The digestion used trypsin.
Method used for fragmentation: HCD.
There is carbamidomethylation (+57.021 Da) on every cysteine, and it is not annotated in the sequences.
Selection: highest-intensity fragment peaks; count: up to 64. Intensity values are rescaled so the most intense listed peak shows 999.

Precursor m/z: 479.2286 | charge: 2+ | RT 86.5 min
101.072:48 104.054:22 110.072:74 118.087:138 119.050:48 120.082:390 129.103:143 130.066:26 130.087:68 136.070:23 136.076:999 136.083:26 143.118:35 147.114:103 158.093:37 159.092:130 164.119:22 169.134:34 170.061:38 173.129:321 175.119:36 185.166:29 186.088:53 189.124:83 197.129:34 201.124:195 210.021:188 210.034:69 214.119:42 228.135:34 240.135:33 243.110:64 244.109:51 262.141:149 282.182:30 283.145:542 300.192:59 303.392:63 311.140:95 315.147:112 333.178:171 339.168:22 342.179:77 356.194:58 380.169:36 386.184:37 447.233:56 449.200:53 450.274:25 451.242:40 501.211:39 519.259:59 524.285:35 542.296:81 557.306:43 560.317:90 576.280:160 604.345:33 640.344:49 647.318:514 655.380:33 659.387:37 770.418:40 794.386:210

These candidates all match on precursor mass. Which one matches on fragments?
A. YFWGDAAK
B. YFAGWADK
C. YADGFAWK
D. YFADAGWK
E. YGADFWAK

YFAGWADK, option B.

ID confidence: 99%
Assigned peaks:
120.082: immonium F
129.103: y1-H2O
130.087: y1-NH3
136.076: immonium Y
147.114: y1
159.092: immonium W
244.109: internal-GW
262.141: y2
283.145: a2
311.140: b2
315.147: internal-AGW
333.178: y3
386.184: internal-AGWA
519.259: y4
576.280: y5
647.318: y6
794.386: y7